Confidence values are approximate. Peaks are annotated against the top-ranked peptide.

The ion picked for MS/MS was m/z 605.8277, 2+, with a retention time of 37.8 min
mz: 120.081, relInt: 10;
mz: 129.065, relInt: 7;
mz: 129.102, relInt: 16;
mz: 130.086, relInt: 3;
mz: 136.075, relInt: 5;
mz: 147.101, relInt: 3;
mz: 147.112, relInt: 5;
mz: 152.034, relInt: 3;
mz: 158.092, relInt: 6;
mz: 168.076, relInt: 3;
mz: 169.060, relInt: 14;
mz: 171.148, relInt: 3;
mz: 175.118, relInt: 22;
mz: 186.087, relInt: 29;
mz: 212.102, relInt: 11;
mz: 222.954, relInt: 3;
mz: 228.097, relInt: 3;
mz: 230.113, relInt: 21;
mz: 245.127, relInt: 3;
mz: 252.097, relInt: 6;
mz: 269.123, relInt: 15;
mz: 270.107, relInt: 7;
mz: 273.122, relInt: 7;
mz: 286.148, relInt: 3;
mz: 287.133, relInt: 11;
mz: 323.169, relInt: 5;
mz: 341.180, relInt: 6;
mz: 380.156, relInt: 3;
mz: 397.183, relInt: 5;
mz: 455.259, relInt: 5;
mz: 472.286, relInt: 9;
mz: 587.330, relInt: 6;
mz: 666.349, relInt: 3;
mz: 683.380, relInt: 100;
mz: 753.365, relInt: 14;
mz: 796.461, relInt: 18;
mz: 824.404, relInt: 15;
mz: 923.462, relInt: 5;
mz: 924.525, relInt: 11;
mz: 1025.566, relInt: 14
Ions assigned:
y1 +R	175.118
y4 +PSL	472.286
y6 +PN	683.380
y7 +I	796.461
y8 +Q	924.525
y9 +T	1025.566
b2 +GQ	186.087
b3 +T	287.133
b9	923.462
y4-NH3	455.259
y6-NH3	666.349
b2-H2O	168.076
b2-NH3	169.060
b3-H2O	269.123
b3-NH3	270.107
b4-H2O	397.183
a2	158.092
int(PN)	212.102
int(QT)	230.113
Putative IDs:
1. GQTQIPNPSLR (99%)
PTMs: none; Precursor error: -4.7 ppm; Intensity explained: 71%; Backbone bonds with an ion: 7 of 10; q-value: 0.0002; From protein: Transcription termination factor 4, mitochondrial (Mterf4, Q8BVN4); Measured neutral mass: 1209.641 Da; Residues whose order the peaks leave open: G1-Q2, P6-N7, P8-S9

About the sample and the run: The origin of the sample is Mus musculus. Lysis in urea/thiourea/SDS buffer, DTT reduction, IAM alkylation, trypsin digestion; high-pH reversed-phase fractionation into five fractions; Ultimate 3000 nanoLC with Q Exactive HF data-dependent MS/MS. Conditions of this sample: material: male germ cells; fraction: fraction 3. Protease used: trypsin. Instrument: Q Exactive HF, HCD.